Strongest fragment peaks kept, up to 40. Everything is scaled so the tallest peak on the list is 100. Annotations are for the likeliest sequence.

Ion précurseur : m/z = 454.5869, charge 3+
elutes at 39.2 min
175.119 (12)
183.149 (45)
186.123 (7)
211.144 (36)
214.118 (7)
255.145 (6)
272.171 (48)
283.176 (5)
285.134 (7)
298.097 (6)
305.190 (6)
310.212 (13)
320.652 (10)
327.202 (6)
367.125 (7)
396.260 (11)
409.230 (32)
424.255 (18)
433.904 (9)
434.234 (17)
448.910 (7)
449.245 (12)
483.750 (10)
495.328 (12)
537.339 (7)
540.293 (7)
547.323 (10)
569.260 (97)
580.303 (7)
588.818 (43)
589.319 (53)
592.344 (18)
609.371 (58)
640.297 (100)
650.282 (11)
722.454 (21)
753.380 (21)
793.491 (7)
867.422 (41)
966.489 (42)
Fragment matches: y_1 +R 175.119; y_2 +P 272.171; y_3 +H 409.230; y_4 +C[Carbamidomethyl] 569.260; y_4²⁺ 285.134; y_5 +A 640.297; y_5²⁺ 320.652; y_6 +I 753.380; y_7 +N 867.422; y_8 +V 966.489; y_8²⁺ 483.750; y_9²⁺ +I 540.293; y_10²⁺ +P 588.818; b_1 +[Carbamidomethyl]-K 186.123; b_2 +P 283.176; b_3 +I 396.260; b_4 +V 495.328; b_5 +N 609.371; b_5²⁺ 305.190; b_6 +I 722.454; b_7 +A 793.491; y_2-NH3 255.145; y_10-NH3²⁺ 580.303; b_5-NH3 592.344; precursor-NH3³⁺ 448.910; int. PI-CO 183.149; int. PI 211.144; int. VN 214.118; int. C[Carbamidomethyl]H 298.097; int. PIV 310.212; int. IVN 327.202; int. PIVN 424.255; int. PIVNI 537.339; y_10²⁺ iso1 589.319
Call: [Carbamidomethyl]-KPIVNIAC[Carbamidomethyl]HPR [leaning, 80%]; or K[Carbamidomethyl]PIVNIAC[Carbamidomethyl]HPR [doubtful, 10%]
The doubt is over which residue is modified.
Measured neutral mass: 1360.739 Da

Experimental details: Species: Arabidopsis thaliana. Purified TPLATE complex crosslinked with DSSO in solution, reduced, alkylated, Trypsin/LysC digested; nanoLC on 50 cm μPAC C18 column, Orbitrap Fusion Lumos data-dependent acquisition with stepped HCD. Protein digestion was performed with trypsin.